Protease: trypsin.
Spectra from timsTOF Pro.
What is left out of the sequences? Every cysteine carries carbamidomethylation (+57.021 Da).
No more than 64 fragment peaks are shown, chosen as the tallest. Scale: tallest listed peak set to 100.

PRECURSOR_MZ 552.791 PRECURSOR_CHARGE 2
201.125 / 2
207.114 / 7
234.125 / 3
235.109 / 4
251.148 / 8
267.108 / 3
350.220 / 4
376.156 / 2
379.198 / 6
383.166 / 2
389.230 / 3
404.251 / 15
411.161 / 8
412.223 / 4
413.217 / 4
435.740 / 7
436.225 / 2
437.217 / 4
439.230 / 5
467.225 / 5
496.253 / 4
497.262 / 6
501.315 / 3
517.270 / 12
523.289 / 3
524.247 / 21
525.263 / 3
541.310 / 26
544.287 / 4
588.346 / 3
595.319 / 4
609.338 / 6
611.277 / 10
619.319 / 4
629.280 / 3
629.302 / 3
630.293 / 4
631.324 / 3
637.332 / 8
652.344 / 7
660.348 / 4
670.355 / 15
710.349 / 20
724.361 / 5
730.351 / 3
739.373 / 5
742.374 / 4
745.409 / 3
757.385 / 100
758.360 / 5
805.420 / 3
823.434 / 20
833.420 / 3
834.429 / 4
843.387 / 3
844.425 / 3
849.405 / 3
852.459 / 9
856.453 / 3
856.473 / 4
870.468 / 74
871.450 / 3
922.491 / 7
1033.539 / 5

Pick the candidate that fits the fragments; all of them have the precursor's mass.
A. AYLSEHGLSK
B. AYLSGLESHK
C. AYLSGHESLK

Answer: A (AYLSEHGLSK). The number of matched b and y ions is 12 for A, 8 for B and 10 for C.

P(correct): 99%
Matched peaks: y(7) = 757.385; y(8) = 870.468; y(5) = 541.310; y(4) = 404.251; y(6) = 670.355; y(9) 2+ = 517.270; y(8)-H2O = 852.459; int(SEHG) = 411.161; y(8) 2+ = 435.740; y(6)-H2O = 652.344; a(2) = 207.114; y(7) 2+ = 379.198; y(9) = 1033.539; int(LSEH) = 467.225; y(7)-H2O = 739.373; b(7) = 758.360; int(EHGL) = 437.217; b(2) = 235.109; p-NH3 2+ = 544.287; a(7) = 730.351; b(8) = 871.450; int(EH) = 267.108; int(LS) = 201.125; b(8) 2+ = 436.225